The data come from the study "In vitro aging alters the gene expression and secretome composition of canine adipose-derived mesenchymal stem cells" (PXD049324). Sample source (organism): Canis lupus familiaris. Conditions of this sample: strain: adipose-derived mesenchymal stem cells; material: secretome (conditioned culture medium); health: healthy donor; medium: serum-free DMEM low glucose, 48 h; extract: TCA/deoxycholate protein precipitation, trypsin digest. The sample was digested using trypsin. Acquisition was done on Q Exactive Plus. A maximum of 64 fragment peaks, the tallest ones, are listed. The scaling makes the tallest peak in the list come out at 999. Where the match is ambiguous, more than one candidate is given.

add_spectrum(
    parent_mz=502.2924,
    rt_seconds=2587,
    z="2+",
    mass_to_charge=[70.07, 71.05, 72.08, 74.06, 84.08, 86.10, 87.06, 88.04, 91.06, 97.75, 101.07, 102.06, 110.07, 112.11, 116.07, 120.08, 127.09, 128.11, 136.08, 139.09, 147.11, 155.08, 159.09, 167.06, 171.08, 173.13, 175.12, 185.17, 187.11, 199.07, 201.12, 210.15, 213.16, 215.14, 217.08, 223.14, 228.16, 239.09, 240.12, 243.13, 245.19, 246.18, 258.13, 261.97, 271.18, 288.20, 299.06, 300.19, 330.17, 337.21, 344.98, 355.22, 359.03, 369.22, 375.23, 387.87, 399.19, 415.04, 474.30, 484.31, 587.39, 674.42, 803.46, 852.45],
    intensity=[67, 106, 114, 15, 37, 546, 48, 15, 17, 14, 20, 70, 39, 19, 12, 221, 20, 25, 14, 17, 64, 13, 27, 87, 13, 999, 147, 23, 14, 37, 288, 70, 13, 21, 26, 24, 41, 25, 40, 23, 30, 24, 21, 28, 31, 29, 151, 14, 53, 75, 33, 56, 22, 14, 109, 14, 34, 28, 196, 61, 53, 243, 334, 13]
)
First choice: SLESIVSIR
Confidence: secure
Alternatives: -
Mods: none
Elemental formula: C43H78N12O15
Monoisotopic mass: 1002.5710 Da
Precursor mass error: -0.7 ppm
Intensity explained: 67%
Bonds covered: 7 of 8
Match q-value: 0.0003
Protein match: Collagen alpha-2(VI) chain (COL6A2, A0A8C0T5Q7)
Location: 129-137
Species: Canis lupus
Measured neutral mass: 1002.570 Da
Ion assignments: immonium V (72.08), immonium L/I (86.10), immonium E (102.06), a2 (173.13), y1 (175.12), int(IV-CO) (185.17), int(VS) (187.11), int(ES-H2O) (199.07), b2 (201.12), int(IV) (213.16), int(LE-CO) (215.14), int(ES) (217.08), int(LE) (243.13), y2-NH3 (271.18), y2 (288.20), int(SIV) (300.19), b3 (330.17), y3 (375.23), b4-H2O (399.19), y4 (474.30), y5 (587.39), y6 (674.42), y7 (803.46)